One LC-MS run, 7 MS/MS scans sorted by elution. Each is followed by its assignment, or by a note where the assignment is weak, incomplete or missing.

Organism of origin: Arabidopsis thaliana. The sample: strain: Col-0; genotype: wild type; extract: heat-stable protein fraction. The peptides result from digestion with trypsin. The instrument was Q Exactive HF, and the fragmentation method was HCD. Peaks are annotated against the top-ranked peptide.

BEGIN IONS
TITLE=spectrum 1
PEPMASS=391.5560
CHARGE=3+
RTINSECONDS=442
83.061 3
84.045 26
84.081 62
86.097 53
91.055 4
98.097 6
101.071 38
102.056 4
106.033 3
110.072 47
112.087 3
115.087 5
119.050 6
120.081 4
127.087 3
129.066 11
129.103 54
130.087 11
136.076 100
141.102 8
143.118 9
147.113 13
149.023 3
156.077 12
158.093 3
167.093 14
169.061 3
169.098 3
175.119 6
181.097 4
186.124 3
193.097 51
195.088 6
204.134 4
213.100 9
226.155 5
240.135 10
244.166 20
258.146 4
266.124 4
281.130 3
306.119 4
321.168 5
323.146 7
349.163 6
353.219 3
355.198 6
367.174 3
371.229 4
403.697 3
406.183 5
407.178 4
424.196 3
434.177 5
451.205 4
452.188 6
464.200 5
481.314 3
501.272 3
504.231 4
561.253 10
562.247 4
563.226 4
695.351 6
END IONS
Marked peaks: 156.077 y1, 407.178 y3, 464.200 y4, 561.253 y5, 281.130 y5²⁺, 371.229 b3, 353.219 b3-H2O, 481.314 b4-H2O, 84.045 imm E-H2O, 84.081 imm K-NH3, 86.097 imm L/I, 102.056 imm E, 110.072 imm H
Matches:
- IKEKLPGGH[+57.0215]H: weak, 40%
- IKEKLPGGHH[+57.0215]: very weak, 15%
These differ only in where the modification sits.
Measured neutral mass: 1171.646 Da

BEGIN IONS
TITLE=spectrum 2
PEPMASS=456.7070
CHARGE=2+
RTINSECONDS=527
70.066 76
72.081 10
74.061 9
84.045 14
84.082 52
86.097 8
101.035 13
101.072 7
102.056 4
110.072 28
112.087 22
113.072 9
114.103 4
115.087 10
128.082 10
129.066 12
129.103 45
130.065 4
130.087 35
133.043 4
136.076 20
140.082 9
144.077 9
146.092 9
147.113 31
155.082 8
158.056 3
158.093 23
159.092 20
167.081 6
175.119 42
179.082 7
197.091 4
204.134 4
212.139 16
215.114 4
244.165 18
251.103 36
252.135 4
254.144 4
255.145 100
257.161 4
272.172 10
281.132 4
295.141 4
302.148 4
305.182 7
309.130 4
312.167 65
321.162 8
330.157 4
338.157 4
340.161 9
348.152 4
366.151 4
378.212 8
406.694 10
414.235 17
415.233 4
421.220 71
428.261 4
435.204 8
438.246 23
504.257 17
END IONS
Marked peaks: 147.113 y1, 504.257 y5, 321.162 y6²⁺, 406.694 y9²⁺, 101.035 b1, 158.056 b2, 129.103 y1-H2O, 130.087 y1-NH3, 84.082 imm K-NH3, 110.072 imm H, 159.092 imm W
Matches:
- [+43.0058]-GGGGHGGGWK: weak, 40%
Measured neutral mass: 911.399 Da

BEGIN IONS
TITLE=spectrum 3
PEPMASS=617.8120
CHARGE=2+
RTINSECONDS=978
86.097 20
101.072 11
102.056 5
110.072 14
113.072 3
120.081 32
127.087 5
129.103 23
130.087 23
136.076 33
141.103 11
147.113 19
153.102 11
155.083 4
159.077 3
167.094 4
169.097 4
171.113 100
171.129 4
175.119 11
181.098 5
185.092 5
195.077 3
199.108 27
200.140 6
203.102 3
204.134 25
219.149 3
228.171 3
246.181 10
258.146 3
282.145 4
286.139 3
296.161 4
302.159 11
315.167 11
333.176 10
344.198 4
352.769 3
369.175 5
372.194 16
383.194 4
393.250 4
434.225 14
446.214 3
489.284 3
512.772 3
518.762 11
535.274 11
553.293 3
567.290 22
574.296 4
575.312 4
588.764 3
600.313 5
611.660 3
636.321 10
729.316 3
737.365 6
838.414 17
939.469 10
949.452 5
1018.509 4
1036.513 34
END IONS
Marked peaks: 147.113 y1, 333.176 y2, 434.225 y3, 535.274 y4, 636.321 y5, 737.365 y6, 838.414 y7, 939.469 y8, 1036.513 y9, 518.762 y9²⁺, 567.290 y10²⁺, 199.108 b2, 296.161 b3, 129.103 y1-H2O, 130.087 y1-NH3, 315.167 y2-H2O, 1018.509 y9-H2O, 181.098 b2-H2O, 171.113 a2, 185.092 int TT-H2O, 203.102 int TT
Matches:
- TPPTTTTTTE[+57.0215]K: moderate, 75%
Measured neutral mass: 1233.609 Da

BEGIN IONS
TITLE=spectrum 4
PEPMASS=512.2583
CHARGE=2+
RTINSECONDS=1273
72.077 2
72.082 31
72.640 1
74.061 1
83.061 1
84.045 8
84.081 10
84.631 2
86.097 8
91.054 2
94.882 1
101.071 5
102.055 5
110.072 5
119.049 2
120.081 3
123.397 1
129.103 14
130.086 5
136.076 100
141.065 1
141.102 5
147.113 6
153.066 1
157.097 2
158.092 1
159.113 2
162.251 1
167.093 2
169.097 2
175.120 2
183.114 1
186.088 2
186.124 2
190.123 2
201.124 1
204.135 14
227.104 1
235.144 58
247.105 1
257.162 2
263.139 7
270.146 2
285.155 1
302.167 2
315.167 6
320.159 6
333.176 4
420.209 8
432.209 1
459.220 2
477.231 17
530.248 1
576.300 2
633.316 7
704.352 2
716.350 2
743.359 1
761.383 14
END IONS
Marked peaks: 147.113 y1, 333.176 y2, 420.209 y3, 477.231 y4, 576.300 y5, 633.316 y6, 704.352 y7, 761.383 y8, 263.139 b2, 320.159 b3, 129.103 y1-H2O, 130.086 y1-NH3, 315.167 y2-H2O, 459.220 y4-H2O, 743.359 y8-H2O, 235.144 a2, 157.097 int VG, 186.088 int GAG, 285.155 int VGAG, 72.082 imm V, 84.081 imm K-NH3, 136.076 imm Y
Matches:
- YVGAGVGSE[+57.0215]K: moderate, 75%
Measured neutral mass: 1022.502 Da

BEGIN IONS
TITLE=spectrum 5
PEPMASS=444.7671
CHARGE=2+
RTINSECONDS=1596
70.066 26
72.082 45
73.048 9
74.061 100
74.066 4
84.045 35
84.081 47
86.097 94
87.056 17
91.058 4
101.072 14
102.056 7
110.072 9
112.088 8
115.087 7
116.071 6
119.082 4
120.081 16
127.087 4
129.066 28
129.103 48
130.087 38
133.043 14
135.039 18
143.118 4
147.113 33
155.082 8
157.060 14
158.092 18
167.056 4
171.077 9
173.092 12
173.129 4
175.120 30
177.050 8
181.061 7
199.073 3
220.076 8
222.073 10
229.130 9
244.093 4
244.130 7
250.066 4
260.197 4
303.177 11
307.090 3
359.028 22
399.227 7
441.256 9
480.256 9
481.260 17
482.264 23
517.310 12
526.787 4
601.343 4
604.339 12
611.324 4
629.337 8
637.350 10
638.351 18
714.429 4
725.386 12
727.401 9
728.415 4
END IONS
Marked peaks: no assignments
Matches: unassigned
Measured neutral mass: 887.520 Da

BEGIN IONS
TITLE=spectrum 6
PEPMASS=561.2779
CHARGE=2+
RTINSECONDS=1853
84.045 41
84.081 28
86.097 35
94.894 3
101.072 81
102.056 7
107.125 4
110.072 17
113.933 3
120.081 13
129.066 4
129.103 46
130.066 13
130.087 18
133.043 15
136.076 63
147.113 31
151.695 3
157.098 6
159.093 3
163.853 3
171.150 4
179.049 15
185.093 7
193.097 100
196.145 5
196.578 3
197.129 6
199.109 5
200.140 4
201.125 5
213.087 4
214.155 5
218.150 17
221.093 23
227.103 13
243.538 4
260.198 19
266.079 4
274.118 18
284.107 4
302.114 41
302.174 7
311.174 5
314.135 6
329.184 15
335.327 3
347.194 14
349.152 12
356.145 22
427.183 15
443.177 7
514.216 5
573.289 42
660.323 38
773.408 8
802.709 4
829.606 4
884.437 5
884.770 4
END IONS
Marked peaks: 147.113 y1, 218.150 y2, 347.194 y3, 573.289 y5, 660.323 y6, 773.408 y7, 221.093 b2, 349.152 b3, 129.103 y1-H2O, 130.087 y1-NH3, 200.140 y2-H2O, 201.125 y2-NH3, 329.184 y3-H2O, 884.437 y8-NH3, 193.097 a2, 157.098 int SP-CO, 185.093 int SP, 199.109 int PE-CO, 227.103 int PE, 314.135 int SPE, 356.145 int PEE, 427.183 int PEEA, 443.177 int SPEE, 84.045 imm E-H2O, 84.081 imm K-NH3, 86.097 imm L/I, 101.072 imm Q, 102.056 imm E, 136.076 imm Y
Matches:
- GYQISPEEAK: very strong, 99%
Chemical formula: C49H76N12O18
Error: +1.1 ppm
Protein's organism: Arabidopsis thaliana
Measured neutral mass: 1120.541 Da
Order not fixed by the main ion series: G1-Y2, P6-E7

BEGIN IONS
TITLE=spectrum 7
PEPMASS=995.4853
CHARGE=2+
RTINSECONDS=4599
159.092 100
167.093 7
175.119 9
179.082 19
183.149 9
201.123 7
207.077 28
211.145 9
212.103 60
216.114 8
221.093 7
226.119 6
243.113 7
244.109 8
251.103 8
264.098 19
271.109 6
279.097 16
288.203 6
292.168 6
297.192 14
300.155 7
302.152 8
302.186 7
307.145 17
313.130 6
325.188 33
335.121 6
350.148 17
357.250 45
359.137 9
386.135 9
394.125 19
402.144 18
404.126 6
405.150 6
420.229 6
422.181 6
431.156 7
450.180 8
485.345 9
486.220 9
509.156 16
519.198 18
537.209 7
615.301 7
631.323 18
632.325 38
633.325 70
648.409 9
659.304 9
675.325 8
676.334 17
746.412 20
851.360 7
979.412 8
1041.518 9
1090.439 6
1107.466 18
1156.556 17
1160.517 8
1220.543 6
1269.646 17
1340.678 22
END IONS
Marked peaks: 357.250 y3, 485.345 y4, 648.409 y5, 1041.518 y8, 1156.556 y9, 1269.646 y10, 1340.678 y11, 207.077 b1, 264.098 b2, 450.180 b3, 537.209 b4, 746.412 y6-NH3, 519.198 b4-H2O, 179.082 a1, 422.181 a3, 300.155 int ALD, 394.125 int DYD, 509.156 int DYDD, 159.092 imm W
Matches:
- [+43.0058]-YGWSIALDYDDYKPLK: strong, 85%
Chemical formula: C94H132N20O28
Error: +2.0 ppm
Measured neutral mass: 1988.956 Da
Order not fixed by the main ion series: Y9-D11, P14-K16